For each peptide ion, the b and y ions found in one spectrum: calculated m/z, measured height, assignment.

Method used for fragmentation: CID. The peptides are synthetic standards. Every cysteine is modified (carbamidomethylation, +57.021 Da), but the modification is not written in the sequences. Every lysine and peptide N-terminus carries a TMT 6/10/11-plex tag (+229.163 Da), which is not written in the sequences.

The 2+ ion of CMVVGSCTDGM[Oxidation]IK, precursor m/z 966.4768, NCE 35
<peaks>
1239.537[100] (b9)
693.417[52] (y4)
620.310[50] (b3)
719.378[49] (b4)
1213.575[37] (y9)
521.241[25] (b2)
376.276[22] (y1)
1312.644[19] (y10)
390.201[17] (b1)
776.400[16] (b5)
863.432[13] (b6)
489.360[10] (y2)
1556.678[10] (b12)
1069.522[7] (y7)
1156.554[7] (y8)
1411.712[7] (y11)
909.491[6] (y6)
1023.462[6] (b7)
1443.594[6] (b11)
808.444[4] (y5)
1296.558[4] (b10)
1542.753[4] (y12)
1124.510[3] (b8)
535.265[1] (y7²⁺)
636.395[1] (y3)
656.826[1] (y10²⁺)
771.880[1] (y12²⁺)
</peaks>

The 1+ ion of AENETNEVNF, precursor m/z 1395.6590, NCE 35
<peaks>
1017.469[100] (b7)
1116.537[98] (b8)
1230.580[63] (b9)
888.426[24] (b6)
673.335[18] (b4)
774.383[13] (b5)
544.293[7] (b3)
430.250[4] (b2)
</peaks>

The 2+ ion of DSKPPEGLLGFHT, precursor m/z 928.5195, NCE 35
<peaks>
868.990[100] (b12²⁺)
800.461[76] (b11²⁺)
789.487[55] (b3)
726.927[52] (b10²⁺)
1067.552[49] (y10)
1112.635[28] (b6)
1599.915[25] (b11)
698.416[23] (b9²⁺)
345.197[22] (b1)
756.425[22] (y12²⁺)
744.404[21] (y7)
641.874[20] (b8²⁺)
1511.842[20] (y12)
1395.825[19] (b9)
1282.741[16] (b8)
1452.846[14] (b10)
556.821[9] (b6²⁺)
585.332[8] (b7²⁺)
886.540[8] (b4)
461.214[7] (y4)
1169.657[7] (b7)
574.298[5] (y5)
687.382[4] (y6)
873.446[4] (y8)
970.499[4] (y9)
712.909[3] (y11²⁺)
404.193[2] (y3)
432.229[2] (b2)
1424.810[2] (y11)
344.195[1] (y6²⁺)
983.593[1] (b5)
</peaks>

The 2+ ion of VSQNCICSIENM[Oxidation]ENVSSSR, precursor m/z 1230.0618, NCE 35
<peaks>
1420.676[100] (b10)
931.487[74] (b6)
1291.634[70] (b9)
1168.490[67] (y10)
1091.518[63] (b7)
649.326[59] (y6)
818.403[56] (b5)
1039.447[56] (y9)
1178.550[44] (b8)
1528.637[41] (y13)
658.372[33] (b4)
1534.719[33] (b11)
436.215[26] (y4)
778.369[26] (y7)
544.329[22] (b3)
1368.606[22] (y12)
1810.797[22] (b13)
925.404[15] (y8)
958.401[15] (y16²⁺)
1281.574[15] (y11)
1915.794[15] (y16)
416.271[11] (b2)
535.283[11] (y5)
1022.430[11] (y17²⁺)
1065.946[11] (y18²⁺)
1641.721[11] (y14)
1801.751[11] (y15)
1924.840[11] (b14)
684.807[4] (y12²⁺)
901.379[4] (y15²⁺)
1681.755[4] (b12)
</peaks>

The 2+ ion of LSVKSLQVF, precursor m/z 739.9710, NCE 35
<peaks>
607.897[100] (b7²⁺)
657.431[78] (b8²⁺)
543.868[17] (b6²⁺)
593.329[13] (y5)
1136.688[8] (y8)
443.810[7] (b4²⁺)
487.326[7] (b5²⁺)
343.254[5] (b1)
1086.729[5] (b6)
950.587[4] (y6)
430.286[3] (b2)
529.355[3] (b3)
393.213[2] (y3)
886.613[2] (b4)
1049.656[2] (y7)
973.645[1] (b5)
1214.787[1] (b7)
</peaks>

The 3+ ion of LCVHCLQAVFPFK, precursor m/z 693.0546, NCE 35
<peaks>
655.849[100] (b9²⁺)
606.315[72] (b8²⁺)
620.397[66] (y3)
729.383[56] (b10²⁺)
570.796[42] (b7²⁺)
767.465[40] (y4)
376.276[12] (y1)
669.876[11] (y9²⁺)
867.955[8] (y12²⁺)
866.534[7] (y5)
506.767[6] (b6²⁺)
602.353[6] (b3)
738.405[5] (y10²⁺)
937.571[5] (y6)
384.236[4] (y4²⁺)
851.444[4] (b12²⁺)
523.344[3] (y2)
533.318[3] (y7²⁺)
450.225[2] (b5²⁺)
589.860[2] (y8²⁺)
739.412[2] (b4)
787.939[2] (y11²⁺)
1012.527[2] (b6)
343.254[1] (b1)
899.443[1] (b5)
1065.629[1] (y7)
1211.623[1] (b8)
1310.691[1] (b9)
</peaks>